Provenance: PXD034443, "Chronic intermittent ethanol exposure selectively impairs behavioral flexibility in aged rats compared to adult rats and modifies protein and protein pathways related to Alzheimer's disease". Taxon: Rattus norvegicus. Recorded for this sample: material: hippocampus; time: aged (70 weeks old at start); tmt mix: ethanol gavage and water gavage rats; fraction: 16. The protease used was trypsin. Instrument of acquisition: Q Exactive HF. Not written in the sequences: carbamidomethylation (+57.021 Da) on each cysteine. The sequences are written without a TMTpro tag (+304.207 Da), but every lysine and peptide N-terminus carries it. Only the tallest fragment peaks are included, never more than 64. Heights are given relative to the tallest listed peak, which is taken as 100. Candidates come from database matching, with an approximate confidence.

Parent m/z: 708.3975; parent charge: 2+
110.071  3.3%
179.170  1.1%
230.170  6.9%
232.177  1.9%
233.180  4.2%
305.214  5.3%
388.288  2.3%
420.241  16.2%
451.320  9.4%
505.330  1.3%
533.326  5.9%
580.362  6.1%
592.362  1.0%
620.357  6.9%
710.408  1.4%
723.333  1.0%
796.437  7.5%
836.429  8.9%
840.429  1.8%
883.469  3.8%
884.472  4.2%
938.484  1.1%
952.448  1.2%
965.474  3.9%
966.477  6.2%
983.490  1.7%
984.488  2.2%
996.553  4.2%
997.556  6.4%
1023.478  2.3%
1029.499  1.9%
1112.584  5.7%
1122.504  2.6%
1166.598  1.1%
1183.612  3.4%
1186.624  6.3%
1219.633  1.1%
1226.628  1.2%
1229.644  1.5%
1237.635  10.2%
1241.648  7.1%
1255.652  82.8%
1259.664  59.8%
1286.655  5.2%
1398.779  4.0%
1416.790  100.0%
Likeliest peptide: DLSSEEK (confidence 99%)
Elemental formula: C48[13C]14H104N10[15N]4O22
Calculated monoisotopic mass: 1414.7801 Da
Precursor error: +0.3 ppm
Matched intensity: 20%
Backbone bonds with an ion: 5 of 6
Taxon: Rattus norvegicus
Precursor neutral mass: 1414.780 Da
Peak identities: whole tag 305.214, b1 420.241, y1 451.320, a2 505.330, b2 533.326, y2 580.362, a3 592.362, b3 620.357, y4 796.437, b5 836.429, y5 883.469, y5 M+1 884.472, b6 965.474, y6 996.553